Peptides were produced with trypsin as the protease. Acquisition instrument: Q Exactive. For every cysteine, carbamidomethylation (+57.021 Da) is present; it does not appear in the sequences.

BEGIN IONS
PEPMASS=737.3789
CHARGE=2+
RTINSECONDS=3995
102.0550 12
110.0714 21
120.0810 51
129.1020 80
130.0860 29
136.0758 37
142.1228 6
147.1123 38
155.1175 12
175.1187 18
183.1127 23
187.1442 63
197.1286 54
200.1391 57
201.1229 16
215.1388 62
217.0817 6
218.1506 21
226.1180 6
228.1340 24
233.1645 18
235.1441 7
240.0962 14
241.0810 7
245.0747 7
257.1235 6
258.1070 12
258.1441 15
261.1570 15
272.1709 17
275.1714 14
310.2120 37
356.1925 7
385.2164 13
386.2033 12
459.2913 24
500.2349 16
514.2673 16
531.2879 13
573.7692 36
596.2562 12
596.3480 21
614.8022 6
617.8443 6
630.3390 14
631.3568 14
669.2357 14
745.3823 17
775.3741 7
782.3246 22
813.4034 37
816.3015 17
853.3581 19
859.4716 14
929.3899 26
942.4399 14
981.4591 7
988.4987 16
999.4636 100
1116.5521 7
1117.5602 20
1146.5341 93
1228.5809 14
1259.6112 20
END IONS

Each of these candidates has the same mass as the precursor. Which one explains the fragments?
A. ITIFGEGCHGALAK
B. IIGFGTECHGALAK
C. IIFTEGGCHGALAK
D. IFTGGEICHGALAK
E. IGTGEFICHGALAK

A fits best.

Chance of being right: 0.99
Fragment annotation: 147.1123 = y1, 218.1506 = y2, 459.2913 = y5, 596.3480 = y6, 813.4034 = y8, 942.4399 = y9, 999.4636 = y10, 500.2349 = y10 2+, 1146.5341 = y11, 573.7692 = y11 2+, 1259.6112 = y12, 215.1388 = b2, 129.1020 = y1-H2O, 130.0860 = y1-NH3, 200.1391 = y2-H2O, 201.1229 = y2-NH3, 981.4591 = y10-H2O, 197.1286 = b2-H2O, 310.2120 = b3-H2O, 187.1442 = a2, 233.1645 = internal IF-CO, 261.1570 = internal IF, 102.0550 = immonium E, 110.0714 = immonium H, 120.0810 = immonium F